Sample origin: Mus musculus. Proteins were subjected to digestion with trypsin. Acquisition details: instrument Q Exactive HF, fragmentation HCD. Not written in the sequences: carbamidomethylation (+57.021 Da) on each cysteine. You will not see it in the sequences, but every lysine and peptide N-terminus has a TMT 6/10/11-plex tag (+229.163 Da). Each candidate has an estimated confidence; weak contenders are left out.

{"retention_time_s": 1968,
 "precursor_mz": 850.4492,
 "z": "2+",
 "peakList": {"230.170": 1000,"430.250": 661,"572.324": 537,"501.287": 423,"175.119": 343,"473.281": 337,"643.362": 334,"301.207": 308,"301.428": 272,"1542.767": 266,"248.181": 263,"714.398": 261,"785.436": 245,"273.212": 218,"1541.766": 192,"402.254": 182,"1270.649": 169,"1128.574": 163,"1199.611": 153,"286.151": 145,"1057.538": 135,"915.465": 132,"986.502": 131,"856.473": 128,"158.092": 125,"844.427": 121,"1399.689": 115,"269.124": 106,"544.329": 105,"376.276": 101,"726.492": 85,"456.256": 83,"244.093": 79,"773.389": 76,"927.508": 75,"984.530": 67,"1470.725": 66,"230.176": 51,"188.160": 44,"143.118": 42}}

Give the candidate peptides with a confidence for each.
1) AEAAAAAAAGGGEGLQR [99%]

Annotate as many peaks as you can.
- y(1)-NH3, 158.092
- y(1), 175.119
- cleaved tag, 230.170
- internal-GGE, 244.093
- a(1), 273.212
- y(2)-NH3, 286.151
- b(1), 301.207
- a(2), 402.254
- b(2), 430.250
- y(4)-NH3, 456.256
- y(4), 473.281
- b(3), 501.287
- a(4), 544.329
- b(4), 572.324
- b(5), 643.362
- b(6), 714.398
- y(8), 773.389
- b(7), 785.436
- y(9), 844.427
- b(8), 856.473
- y(10), 915.465
- b(9), 927.508
- b(10), 984.530
- y(11), 986.502
- y(12), 1057.538
- y(13), 1128.574
- y(14), 1199.611
- y(15), 1270.649
- y(16), 1399.689

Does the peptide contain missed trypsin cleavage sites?
None.

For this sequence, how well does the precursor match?
By calculation the m/z is 850.4499, which means an error of -0.8 ppm.

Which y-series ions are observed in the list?
y1, y4, y8, y9, y10, y11, y12, y13, y14, y15 and y16.

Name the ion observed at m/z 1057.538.
m/z 1057.538 is identified as y(12), representing the last 12 residues (AAAAGGGEGLQR), charge 1+.